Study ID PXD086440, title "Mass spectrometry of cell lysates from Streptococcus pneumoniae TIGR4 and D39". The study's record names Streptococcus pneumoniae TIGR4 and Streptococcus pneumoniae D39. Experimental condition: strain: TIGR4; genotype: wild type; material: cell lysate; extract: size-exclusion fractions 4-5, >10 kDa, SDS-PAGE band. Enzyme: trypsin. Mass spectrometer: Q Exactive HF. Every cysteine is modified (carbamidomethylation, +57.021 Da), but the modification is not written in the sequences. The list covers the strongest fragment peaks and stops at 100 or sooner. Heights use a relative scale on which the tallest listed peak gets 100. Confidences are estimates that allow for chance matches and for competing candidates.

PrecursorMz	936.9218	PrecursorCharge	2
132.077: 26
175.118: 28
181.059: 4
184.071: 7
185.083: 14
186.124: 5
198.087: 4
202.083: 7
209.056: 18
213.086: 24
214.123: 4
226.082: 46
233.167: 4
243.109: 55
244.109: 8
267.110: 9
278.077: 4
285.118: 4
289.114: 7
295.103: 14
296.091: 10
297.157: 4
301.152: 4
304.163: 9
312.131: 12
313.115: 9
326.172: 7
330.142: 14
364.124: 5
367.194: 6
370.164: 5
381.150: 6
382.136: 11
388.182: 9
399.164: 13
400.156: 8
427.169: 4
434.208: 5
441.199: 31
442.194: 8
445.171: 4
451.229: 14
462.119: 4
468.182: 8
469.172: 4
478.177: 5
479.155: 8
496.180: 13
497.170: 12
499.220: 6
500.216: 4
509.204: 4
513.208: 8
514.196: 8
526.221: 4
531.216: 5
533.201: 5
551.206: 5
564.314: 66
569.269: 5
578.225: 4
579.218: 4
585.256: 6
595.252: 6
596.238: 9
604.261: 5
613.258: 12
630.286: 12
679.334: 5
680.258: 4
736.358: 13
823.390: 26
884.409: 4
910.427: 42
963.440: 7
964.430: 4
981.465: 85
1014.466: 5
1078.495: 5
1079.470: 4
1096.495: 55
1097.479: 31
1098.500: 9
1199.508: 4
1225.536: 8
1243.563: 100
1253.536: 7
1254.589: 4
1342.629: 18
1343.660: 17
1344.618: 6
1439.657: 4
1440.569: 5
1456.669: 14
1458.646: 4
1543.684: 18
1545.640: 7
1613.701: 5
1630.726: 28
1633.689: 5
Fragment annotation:
| m/z | ion |
|---|---|
| 175.118 | y1+ |
| 304.163 | y2+ |
| 451.229 | y3+ |
| 564.314 | y4+ |
| 679.334 | y5+ |
| 736.358 | y6+ |
| 823.390 | y7+ |
| 910.427 | y8+ |
| 981.465 | y9+ |
| 1096.495 | y10+ |
| 1243.563 | y11+ |
| 1342.629 | y12+ |
| 1456.669 | y13+ |
| 1543.684 | y14+ |
| 1630.726 | y15+ |
| 243.109 | b2+ |
| 330.142 | b3+ |
| 531.216 | b5+ |
| 630.286 | b6+ |
| 434.208 | y3-NH3+ |
| 963.440 | y9-H2O+ |
| 964.430 | y9-NH3+ |
| 1078.495 | y10-H2O+ |
| 1079.470 | y10-NH3+ |
| 1225.536 | y11-H2O+ |
| 1439.657 | y13-NH3+ |
| 1613.701 | y15-NH3+ |
| 226.082 | b2-NH3+ |
| 312.131 | b3-H2O+ |
| 313.115 | b3-NH3+ |
| 399.164 | b4-H2O+ |
| 513.208 | b5-H2O+ |
| 514.196 | b5-NH3+ |
| 613.258 | b6-NH3+ |
| 184.071 | internal-SN-H2O |
| 202.083 | internal-SN |
| 289.114 | internal-SSN |
| 301.152 | internal-SNV |
| 388.182 | internal-SSNV |
Best hit: NQSSNVFDASSGDLFER
ID confidence: almost certain
Also possible: none
Modifications: none; Elemental formula: C78H117N23O31; Mass error: +0.2 ppm; Taxon: Streptococcus pneumoniae; Order taken from the database: N1-Q2